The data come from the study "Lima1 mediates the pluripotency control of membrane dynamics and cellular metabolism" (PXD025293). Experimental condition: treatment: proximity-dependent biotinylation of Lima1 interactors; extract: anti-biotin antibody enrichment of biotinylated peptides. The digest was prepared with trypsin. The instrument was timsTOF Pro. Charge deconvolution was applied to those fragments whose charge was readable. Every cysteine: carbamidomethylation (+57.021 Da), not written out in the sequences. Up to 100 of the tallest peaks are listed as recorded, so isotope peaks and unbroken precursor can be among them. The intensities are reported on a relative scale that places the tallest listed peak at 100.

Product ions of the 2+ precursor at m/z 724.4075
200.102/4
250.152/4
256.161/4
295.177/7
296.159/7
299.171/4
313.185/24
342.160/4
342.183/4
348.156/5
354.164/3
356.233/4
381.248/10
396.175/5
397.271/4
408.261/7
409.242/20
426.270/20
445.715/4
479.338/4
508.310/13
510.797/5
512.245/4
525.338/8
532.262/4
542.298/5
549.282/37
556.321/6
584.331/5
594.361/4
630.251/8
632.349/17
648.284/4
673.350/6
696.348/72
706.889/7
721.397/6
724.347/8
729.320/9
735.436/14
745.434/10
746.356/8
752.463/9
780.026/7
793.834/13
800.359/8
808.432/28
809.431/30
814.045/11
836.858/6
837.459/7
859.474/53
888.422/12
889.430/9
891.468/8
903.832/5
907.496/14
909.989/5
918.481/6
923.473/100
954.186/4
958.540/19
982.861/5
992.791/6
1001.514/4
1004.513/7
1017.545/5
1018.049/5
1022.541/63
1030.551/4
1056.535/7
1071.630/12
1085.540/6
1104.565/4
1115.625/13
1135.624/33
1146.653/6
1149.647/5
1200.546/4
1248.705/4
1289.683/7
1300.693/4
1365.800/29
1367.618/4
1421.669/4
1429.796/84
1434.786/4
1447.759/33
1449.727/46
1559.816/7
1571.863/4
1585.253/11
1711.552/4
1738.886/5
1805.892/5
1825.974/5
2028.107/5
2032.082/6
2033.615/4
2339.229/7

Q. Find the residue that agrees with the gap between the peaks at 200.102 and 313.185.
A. Difference 113.083, in line with leucine or isoleucine (L/I) (residue mass 113.084).

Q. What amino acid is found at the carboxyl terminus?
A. Arginine [R].

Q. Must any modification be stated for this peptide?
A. Yes. To report: oxidation on M12.

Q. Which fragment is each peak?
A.
200.102	b2
295.177	b3-H2O
296.159	b3-NH3
313.185	b3
408.261	b4-H2O
409.242	b4-NH3
426.270	b4
508.310	b5-NH3
525.338	b5
549.282	y5
632.349	y6-CH4SO
696.348	y6
735.436	b7-NH3
745.434	y7-CH4SO
752.463	b7
809.431	y7
859.474	y8-CH4SO
923.473	y8
958.540	y9-CH4SO
1022.541	y9
1071.630	y10-CH4SO
1135.624	y10
1248.705	y11

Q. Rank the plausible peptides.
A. QAILVNIFGGIM[Oxidation]R (0.99)

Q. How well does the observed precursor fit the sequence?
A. We calculate m/z 724.4081, so the error is -0.9 ppm.

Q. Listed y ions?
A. y5, y6, y7, y8, y9, y10 and y11.

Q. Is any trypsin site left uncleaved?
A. Zero missed sites.

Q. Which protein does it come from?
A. Succinate--CoA ligase [ADP-forming] subunit beta, mitochondrial (Sucla2, Q9Z2I9), residues 371 to 383.